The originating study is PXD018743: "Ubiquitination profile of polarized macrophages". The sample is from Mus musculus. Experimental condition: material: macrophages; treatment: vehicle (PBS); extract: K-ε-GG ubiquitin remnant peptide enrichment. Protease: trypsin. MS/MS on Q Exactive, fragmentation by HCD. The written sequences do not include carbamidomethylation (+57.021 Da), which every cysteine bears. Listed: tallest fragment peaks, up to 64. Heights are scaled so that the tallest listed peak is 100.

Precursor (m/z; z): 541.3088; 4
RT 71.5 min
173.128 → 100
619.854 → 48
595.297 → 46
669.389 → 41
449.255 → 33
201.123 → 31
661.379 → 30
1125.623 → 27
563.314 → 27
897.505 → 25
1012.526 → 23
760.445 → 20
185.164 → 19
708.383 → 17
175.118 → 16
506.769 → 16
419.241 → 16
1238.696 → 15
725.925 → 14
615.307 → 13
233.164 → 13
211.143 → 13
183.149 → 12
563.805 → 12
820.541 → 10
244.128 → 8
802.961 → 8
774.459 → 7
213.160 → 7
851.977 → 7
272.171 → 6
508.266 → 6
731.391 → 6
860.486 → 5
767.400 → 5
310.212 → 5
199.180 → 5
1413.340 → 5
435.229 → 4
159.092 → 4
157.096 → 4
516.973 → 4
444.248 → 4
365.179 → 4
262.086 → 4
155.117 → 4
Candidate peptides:
1. TVSGVNGPLVILDHVK(gg)FPR - almost certain
Modifications: a diglycine remnant of ubiquitin on K16 | Formula: C98H160N28O27 | Intensity explained: 79% | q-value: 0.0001 | Protein's organism: Mus musculus | Observed mass: 2161.206 Da | Order not shown by the fragments: T1-V2, S3-V5
Peaks accounted for:
173.128 → 100 [a(2)]
619.854 → 48 [y(9)^2]
595.297 → 46 [?]
669.389 → 41 [y(10)^2]
449.255 → 33 [y(6)^2]
201.123 → 31 [b(2)]
661.379 → 30 [y(4)]
1125.623 → 27 [y(8)]
563.314 → 27 [y(8)^2]
897.505 → 25 [y(6)]
1012.526 → 23 [y(7)]
760.445 → 20 [y(5)]
185.164 → 19 [internal LV-CO]
708.383 → 17 [?]
175.118 → 16 [y(1)]
506.769 → 16 [y(7)^2]
419.241 → 16 [y(3)]
1238.696 → 15 [y(9)]
725.925 → 14 [y(11)^2]
615.307 → 13 [b(7)]
233.164 → 13 [?]
211.143 → 13 [internal PL]
183.149 → 12 [internal PL-CO]
563.805 → 12 [?]
820.541 → 10 [?]
244.128 → 8 [internal VSG]
802.961 → 8 [y(13)^2]
774.459 → 7 [y(12)^2]
213.160 → 7 [internal LV]
851.977 → 7 [?]
272.171 → 6 [y(2)]
508.266 → 6 [?]
731.391 → 6 [?]
860.486 → 5 [?]
767.400 → 5 [?]
310.212 → 5 [internal PLV]
199.180 → 5 [?]
1413.340 → 5 [?]
435.229 → 4 [?]
159.092 → 4 [?]
157.096 → 4 [internal GV]
516.973 → 4 [?]
444.248 → 4 [b(5)]
365.179 → 4 [?]
262.086 → 4 [?]
155.117 → 4 [?]